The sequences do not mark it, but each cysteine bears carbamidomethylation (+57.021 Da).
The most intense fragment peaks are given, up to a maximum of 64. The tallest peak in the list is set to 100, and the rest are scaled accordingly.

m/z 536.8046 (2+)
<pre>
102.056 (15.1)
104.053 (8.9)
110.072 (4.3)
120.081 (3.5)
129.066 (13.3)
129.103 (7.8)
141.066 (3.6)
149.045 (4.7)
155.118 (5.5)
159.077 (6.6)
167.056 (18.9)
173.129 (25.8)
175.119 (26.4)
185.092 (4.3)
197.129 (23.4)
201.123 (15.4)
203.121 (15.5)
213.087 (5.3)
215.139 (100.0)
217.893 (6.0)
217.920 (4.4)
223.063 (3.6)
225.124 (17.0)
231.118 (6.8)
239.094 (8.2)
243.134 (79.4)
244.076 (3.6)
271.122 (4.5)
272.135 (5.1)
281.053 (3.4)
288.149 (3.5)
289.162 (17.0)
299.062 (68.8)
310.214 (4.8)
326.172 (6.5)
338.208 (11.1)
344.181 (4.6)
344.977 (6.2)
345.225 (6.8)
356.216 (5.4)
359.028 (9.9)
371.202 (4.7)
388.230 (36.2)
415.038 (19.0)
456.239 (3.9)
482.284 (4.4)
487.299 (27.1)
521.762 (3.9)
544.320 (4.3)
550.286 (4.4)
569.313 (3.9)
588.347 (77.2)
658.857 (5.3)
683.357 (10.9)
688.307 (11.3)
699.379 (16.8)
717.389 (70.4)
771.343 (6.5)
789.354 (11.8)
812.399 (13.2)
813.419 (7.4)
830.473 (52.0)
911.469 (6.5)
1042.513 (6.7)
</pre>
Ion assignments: 175.119 y1 +R; 289.162 y2 +N; 388.230 y3 +V; 487.299 y4 +V; 588.347 y5 +T; 717.389 y6 +E; 830.473 y7 +L; 243.134 b2 +EL; 356.216 b3 +L; 272.135 y2-NH3; 371.202 y3-NH3; 699.379 y6-H2O; 225.124 b2-H2O; 338.208 b3-H2O; 102.056 a1; 215.139 a2; 173.129 int(TV-CO); 201.123 int(TV); 326.172 int(LET-H2O); 344.181 int(LET)
Proposed sequence: ELLETVVNR
Probability correct: 99%
Modified residues: none; Precursor mass error: +2.1 ppm; Explained intensity: 61%; Source protein: Apolipoprotein C-IV (APOC4, P55056); Residues: 56-64; Protein's organism: Homo sapiens
Looks chimeric with: MRPSTDTITVMVENSHGLR (4+), giving 288.149 b2; 345.225 y3; 482.284 y4; 569.313 y5; 683.357 y6; 688.307 b6; 789.354 b7; 812.399 y7; 911.469 y8; 1042.513 y9

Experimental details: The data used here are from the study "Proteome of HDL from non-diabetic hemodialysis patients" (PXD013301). Species of origin: Homo sapiens. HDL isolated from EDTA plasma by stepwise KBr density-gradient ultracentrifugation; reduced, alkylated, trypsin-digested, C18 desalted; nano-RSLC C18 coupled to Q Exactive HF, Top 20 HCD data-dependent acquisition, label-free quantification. Experimental condition: material: HDL from plasma; clinical group: healthy control (potential kidney donor). Proteins were proteolysed with trypsin.